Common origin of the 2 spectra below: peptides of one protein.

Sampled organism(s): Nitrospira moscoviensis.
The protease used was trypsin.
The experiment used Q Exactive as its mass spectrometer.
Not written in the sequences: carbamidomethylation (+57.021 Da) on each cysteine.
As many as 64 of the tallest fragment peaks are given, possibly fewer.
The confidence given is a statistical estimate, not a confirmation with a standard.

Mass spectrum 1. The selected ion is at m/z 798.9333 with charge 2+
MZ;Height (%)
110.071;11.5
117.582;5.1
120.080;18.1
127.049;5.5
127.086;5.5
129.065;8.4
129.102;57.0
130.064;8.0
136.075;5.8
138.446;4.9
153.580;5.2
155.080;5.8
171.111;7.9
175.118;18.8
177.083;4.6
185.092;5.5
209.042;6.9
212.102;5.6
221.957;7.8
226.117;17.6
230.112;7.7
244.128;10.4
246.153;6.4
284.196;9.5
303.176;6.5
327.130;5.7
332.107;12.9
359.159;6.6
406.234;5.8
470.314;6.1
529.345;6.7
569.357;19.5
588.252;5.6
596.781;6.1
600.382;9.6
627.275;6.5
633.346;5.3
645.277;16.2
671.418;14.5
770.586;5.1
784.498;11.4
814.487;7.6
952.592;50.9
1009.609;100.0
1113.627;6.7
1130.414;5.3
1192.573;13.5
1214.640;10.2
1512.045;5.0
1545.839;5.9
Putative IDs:
- GATDDKGPALAALLGAR (prob. 99%)
Assigned peaks: 1009.609 y11; 952.592 y10; 569.357 y12^2; 175.118 y1; 226.117 internal GPA; 645.277 b7; 671.418 y7; 332.107 internal TDD; 784.498 y8; 244.128 internal DK; 600.382 y6; 284.196 internal LLG; 129.065 b2; 171.111 internal LG; 230.112 b3; 529.345 y5; 303.176 y3; 627.275 b7-H2O; 246.153 y2; 155.080 internal GP; 327.130 b4-H2O; 588.252 b6; 212.102 b3-H2O; 127.086 internal GP-CO

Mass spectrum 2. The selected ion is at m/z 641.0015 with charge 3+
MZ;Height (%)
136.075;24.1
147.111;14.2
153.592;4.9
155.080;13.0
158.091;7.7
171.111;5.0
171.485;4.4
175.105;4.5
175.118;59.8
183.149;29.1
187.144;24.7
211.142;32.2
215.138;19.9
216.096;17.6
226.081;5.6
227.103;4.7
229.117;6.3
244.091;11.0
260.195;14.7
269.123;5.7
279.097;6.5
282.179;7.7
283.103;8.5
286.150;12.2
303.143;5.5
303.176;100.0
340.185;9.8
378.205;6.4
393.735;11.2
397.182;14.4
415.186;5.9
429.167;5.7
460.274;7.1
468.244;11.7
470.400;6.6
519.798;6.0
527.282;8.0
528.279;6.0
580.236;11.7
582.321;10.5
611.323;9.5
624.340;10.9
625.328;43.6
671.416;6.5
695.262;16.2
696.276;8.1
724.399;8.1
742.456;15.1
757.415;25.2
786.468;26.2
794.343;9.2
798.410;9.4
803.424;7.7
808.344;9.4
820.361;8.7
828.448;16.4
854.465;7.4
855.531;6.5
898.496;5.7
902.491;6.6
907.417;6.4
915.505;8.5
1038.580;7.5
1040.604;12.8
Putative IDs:
- IPGFYDDVVEPTKAEIK (prob. 99%)
Assigned peaks: 211.142 b2; 183.149 a2; 786.468 y7; 136.075 immonium Y; 695.262 internal PGFYDD; 260.195 y2; 147.111 y1; 580.236 internal PGFYD; 393.735 y7^2; 808.344 b7; 915.505 y8; 527.282 internal PTKAE; 460.274 y4; 907.417 b8

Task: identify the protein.
Putative Peptidase M20 (NITMOv2_4593, A0A0K2GJ51).

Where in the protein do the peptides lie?
GATDDKGPALAALLGAR (117-133), IPGFYDDVVEPTKAEIK (244-260).

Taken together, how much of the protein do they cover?
They cover 34 of 455 residues (7%).